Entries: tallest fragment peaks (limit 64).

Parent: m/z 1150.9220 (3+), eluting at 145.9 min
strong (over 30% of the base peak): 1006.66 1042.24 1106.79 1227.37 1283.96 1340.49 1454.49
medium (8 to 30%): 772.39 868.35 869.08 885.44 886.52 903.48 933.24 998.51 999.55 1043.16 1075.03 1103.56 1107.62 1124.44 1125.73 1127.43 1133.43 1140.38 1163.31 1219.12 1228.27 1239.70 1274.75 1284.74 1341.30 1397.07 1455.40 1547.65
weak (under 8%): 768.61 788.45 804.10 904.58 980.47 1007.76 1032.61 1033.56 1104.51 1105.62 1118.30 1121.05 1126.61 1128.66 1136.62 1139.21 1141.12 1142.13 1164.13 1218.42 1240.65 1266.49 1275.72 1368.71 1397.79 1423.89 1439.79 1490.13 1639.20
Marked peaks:
y6	788.45
y7	903.48
y8	1032.61
y9	1103.56
y10++	768.61
y11++	804.10
y13++	933.24
y14++	1006.66
y15++	1042.24
y16++	1106.79
y17++	1163.31
y18++	1227.37
y19++	1283.96
y20++	1340.49
y22++	1454.49
y23++	1490.13
y24++	1547.65
y25+++	1075.03
b7	772.39
b8	885.44
b9	998.51
b11	1239.70
b12	1368.71
b13	1439.79
b9-H2O	980.47
b20++ or y19-H2O++	1274.75
y21++ or b22++	1397.07
b8 iso1	886.52
y7 iso1	904.58
b9 iso1	999.55
y8 iso1	1033.56
y9 iso1	1104.51
b11 iso1	1240.65
Proposed peptide: DLEDADLLIQLEAFEEAK(+304.21)AEDEEELLR [almost certain, 99%]
PTMs: a TMTpro tag on K18; Error: +5.2 ppm; Matched intensity: 71%; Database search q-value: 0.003; Precursor neutral mass: 3449.744 Da

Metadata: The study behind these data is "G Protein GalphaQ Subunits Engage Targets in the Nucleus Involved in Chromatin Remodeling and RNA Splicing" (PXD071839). The specimen is from Homo sapiens. Recorded for this sample: strain: HEK293A; material: cells; extract: streptavidin pulldown of biotinylated proteins; multiplexed conditions: Galphaq(Q209L)-TurboID, Galphaq(wild type)-TurboID, TurboID-CaaX control. Proteins were cut into peptides with trypsin. Mass spectrometer: Orbitrap Fusion. Fragmentation method: CID. Low-resolution MS/MS; allow 0.5 m/z on fragment masses.